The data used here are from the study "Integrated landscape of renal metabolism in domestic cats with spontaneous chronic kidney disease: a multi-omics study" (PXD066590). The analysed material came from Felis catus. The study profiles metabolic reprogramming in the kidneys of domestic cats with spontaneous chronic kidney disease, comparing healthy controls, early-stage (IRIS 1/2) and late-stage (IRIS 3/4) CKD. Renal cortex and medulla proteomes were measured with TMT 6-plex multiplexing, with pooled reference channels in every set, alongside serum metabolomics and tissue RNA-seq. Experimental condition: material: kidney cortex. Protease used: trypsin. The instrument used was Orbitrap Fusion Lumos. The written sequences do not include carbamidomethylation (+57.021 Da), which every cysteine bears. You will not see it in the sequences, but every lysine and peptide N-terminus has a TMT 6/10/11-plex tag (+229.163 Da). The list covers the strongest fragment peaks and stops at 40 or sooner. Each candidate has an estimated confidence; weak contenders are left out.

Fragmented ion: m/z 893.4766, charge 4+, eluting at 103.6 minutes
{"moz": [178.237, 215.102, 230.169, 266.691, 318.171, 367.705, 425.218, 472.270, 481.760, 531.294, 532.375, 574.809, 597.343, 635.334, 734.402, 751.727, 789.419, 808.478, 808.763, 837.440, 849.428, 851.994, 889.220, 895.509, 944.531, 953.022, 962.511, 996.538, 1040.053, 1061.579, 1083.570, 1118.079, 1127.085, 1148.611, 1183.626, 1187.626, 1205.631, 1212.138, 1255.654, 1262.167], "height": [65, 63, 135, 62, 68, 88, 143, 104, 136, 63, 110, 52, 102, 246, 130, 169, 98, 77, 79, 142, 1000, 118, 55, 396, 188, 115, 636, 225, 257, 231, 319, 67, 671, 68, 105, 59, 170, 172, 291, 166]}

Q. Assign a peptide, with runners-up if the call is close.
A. {"QNYVDLVSGLSSSSDSSSQVKPEADRK": 0.99}

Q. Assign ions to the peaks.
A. 215.102 -> internal VD | 230.169 -> whole tag | 266.691 -> y2++ | 472.270 -> b2 | 532.375 -> y2 | 597.343 -> y12+++ | 635.334 -> b3 | 734.402 -> b4 | 751.727 -> y17+++ | 789.419 -> y18+++ | 808.478 -> y10++ | 837.440 -> y20+++ | 849.428 -> b5 | 851.994 -> y11++ | 889.220 -> prec-NH3++++ | 895.509 -> y12++ | 944.531 -> y6 | 953.022 -> y13++ | 962.511 -> b6 | 996.538 -> y14++ | 1040.053 -> y15++ | 1061.579 -> b7 | 1083.570 -> y16++ | 1118.079 -> y17-H2O++ | 1127.085 -> y17++ | 1148.611 -> b8 | 1183.626 -> y18++ | 1187.626 -> b9-H2O | 1205.631 -> b9 | 1212.138 -> y19++ | 1255.654 -> y20++

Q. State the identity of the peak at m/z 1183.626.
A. It is y18++ at m/z 1183.626: the last 18 residues (LSSSSDSSSQVKPEADRK), charge 2+.

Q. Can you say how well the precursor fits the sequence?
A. Computed m/z 893.4768, giving -0.2 ppm error.